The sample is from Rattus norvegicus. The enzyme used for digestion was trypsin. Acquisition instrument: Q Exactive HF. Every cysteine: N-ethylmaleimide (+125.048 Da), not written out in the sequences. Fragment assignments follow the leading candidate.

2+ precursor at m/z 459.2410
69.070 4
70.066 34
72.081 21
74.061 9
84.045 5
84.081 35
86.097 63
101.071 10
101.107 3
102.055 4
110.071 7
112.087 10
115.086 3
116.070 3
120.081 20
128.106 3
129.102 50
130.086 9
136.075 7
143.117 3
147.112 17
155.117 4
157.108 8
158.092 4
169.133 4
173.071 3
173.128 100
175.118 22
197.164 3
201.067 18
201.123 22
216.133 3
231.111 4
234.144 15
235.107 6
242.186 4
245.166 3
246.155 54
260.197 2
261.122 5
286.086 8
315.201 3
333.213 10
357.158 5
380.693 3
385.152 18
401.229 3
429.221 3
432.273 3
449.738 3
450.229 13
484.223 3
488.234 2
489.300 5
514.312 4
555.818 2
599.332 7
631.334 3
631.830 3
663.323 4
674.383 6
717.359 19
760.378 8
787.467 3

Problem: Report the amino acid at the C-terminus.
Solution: Lysine, symbol K.

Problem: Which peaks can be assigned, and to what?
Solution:
* 147.112 = y1 +K
* 234.144 = y2 +S
* 333.213 = y3 +V
* 489.300 = y5 +GV
* 717.359 = y6 +C
* 201.123 = b2 +TV
* 129.102 = y1-H2O
* 130.086 = y1-NH3
* 216.133 = y2-H2O
* 315.201 = y3-H2O
* 74.061 = a1
* 173.128 = a2
* 450.229 = precursor-H2O(2+)
* 385.152 = int VCG
* 484.223 = int VCGV
* 72.081 = immonium V
* 84.081 = immonium K-NH3
* 101.107 = immonium K

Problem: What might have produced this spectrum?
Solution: TVCGVVSK, probability 99%

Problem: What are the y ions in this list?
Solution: y1, y2, y3, y5 and y6.

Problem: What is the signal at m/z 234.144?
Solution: m/z 234.144: y2, the last 2 residues (SK), charge 1+.